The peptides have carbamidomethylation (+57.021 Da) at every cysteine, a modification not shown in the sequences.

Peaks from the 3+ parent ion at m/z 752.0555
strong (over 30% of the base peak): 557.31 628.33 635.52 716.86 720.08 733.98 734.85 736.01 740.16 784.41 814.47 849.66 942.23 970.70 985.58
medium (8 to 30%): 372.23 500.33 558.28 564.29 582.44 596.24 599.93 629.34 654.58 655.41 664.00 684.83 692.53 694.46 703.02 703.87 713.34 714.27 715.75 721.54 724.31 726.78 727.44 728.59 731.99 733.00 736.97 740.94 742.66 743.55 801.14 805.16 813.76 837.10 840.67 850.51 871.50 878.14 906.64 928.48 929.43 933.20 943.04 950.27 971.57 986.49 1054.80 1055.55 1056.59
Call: KAAAAAGAVAGSGSGAAGGSGVAGGAGPAK (secure)
Elemental formula: C92H156N32O34 | Calculated mass: 2253.1462 Da | Share of listed intensity explained: 46% | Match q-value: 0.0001 | Order not fixed by the main ion series: K1-A16, P28-K30
Annotation:
849.66,b23++
942.23,b26++
557.31,y7
985.58,y13
628.33,y8
635.52,b17++
970.70,b27++
784.41,y10
878.14,b24++
599.93,b16++
727.44,y9
1054.80,b29++ or y29-H2O++
986.49,y13 isotope
692.53,b19++
928.48,y12
558.28,y7 isotope
372.23,y4
629.34,y8 isotope
871.50,y11
664.00,b18++
728.59,y9 isotope
500.33,y6
1056.59,y14
906.64,b25++
929.43,y12 isotope
564.29,y15++ or b15++

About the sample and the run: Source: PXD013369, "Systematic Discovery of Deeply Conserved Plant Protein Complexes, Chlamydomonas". Sampled organism(s): Chlamydomonas reinhardtii. Sample details: run type: fraction series; material: whole cells; fraction: 50. Proteolytic enzyme: trypsin. Peptide fragmentation: CID. MS2 resolution: low (0.5 m/z tolerance).